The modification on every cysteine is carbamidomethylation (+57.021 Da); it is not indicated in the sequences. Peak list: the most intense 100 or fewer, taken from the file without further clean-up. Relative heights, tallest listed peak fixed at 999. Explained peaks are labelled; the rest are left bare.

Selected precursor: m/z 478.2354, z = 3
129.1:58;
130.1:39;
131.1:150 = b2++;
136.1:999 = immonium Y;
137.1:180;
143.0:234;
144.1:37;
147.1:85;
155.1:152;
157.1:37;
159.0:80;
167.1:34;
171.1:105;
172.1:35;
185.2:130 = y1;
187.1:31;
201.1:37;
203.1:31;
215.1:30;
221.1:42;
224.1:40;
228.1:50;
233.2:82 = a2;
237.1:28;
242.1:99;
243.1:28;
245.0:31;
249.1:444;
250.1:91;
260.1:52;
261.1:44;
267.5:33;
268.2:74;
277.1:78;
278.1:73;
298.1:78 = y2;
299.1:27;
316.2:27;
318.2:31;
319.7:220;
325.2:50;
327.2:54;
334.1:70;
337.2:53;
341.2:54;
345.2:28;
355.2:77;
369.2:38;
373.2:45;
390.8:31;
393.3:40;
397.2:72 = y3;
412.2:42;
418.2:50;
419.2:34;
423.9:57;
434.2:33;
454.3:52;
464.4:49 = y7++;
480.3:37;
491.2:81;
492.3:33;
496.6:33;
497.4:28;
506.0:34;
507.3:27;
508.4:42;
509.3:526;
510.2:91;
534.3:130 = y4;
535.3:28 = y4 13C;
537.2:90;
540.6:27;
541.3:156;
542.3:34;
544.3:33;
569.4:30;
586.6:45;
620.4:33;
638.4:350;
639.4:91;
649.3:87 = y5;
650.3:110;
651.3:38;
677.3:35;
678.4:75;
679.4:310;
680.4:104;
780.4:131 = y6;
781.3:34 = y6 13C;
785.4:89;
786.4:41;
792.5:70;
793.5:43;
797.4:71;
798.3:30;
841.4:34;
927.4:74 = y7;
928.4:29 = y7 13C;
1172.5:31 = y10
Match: YPGSTFMDHVLR(+10)
Posterior probability: 99%
Other contenders: n/a
Mods: a heavy SILAC label on R12 | Elemental formula: C58[13C]6H95N13[15N]4O18S | Mass error: -0.0 ppm | Intensity explained: 25% | Organism: Homo sapiens | Measured neutral mass: 1431.684 Da | Order not shown by the fragments: Y1-P2, G3-T5

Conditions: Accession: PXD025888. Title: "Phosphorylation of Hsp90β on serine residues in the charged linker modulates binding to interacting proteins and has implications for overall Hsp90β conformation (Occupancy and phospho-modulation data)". Sample source (organism): Homo sapiens. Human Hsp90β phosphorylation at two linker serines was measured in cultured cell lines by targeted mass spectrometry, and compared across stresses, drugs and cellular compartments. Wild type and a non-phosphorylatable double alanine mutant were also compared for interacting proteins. Mass spectrometer: Orbitrap Fusion. The fragment scans are low resolution (about ±0.5 m/z).